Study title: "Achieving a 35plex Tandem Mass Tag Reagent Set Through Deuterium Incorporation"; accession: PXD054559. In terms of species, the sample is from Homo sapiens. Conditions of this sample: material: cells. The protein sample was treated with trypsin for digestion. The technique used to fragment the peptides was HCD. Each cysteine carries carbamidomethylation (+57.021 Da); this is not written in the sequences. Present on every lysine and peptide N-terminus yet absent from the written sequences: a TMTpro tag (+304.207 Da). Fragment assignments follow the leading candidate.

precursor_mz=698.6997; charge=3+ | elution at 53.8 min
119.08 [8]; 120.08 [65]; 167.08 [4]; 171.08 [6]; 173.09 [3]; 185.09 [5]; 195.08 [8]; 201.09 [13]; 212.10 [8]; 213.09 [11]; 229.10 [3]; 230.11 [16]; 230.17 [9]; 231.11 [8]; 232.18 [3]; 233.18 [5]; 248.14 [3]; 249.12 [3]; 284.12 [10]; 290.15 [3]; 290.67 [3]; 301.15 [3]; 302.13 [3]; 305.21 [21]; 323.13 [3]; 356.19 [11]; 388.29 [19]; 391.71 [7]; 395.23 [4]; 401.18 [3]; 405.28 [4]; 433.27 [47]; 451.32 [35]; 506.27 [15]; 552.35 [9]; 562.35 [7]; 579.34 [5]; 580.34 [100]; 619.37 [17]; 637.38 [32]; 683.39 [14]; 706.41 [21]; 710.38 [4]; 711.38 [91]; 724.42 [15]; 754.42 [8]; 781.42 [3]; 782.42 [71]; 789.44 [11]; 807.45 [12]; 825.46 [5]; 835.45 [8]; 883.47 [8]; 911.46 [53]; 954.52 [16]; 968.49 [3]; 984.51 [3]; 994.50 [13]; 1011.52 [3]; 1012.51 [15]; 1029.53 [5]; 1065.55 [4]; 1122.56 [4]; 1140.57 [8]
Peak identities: none made
Assignment: no reliable match
Neutral mass: 2093.077 Da